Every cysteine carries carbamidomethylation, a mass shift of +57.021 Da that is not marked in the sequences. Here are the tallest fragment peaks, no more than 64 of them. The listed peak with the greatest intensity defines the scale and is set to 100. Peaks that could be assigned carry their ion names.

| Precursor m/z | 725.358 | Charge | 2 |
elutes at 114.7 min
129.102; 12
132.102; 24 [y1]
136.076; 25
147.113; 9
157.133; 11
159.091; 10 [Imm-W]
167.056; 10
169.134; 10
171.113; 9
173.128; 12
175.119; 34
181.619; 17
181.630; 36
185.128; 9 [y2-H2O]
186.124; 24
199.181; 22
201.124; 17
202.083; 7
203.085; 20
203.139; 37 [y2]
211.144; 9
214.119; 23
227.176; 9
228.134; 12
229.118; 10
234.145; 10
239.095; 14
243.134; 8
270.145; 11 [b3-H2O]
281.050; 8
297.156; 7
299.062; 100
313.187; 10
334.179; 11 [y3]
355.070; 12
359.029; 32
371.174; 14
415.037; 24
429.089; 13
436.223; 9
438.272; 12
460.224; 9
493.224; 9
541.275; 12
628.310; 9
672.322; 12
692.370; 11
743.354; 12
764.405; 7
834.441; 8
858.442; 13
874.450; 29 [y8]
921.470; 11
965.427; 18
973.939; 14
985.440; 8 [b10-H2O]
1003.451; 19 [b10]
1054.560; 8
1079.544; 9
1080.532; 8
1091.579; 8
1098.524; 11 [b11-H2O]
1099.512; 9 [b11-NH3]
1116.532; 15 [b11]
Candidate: SSLNSSPWSGLMAL
Est. probability: 0.90
Modified residues: none
Elemental formula: C63H100N16O21S
Theoretical neutral mass: 1448.6970 Da
Intensity explained: 20%
Peptide ends: one end was not made by the enzyme

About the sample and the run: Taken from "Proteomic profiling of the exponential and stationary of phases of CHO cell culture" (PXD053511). This one is from Cricetulus griseus. Conditions of this sample: strain: CHO-K1GS (non-antibody producing); material: cell pellet; medium: CD FortiCHO with 4 mM L-glutamine; treatment: cycloheximide before harvest; dose: 100 µg/ml for 5 min; time: 96 h (exponential phase). The enzyme used for digestion was trypsin. Spectra were recorded on Orbitrap Eclipse using HCD fragmentation.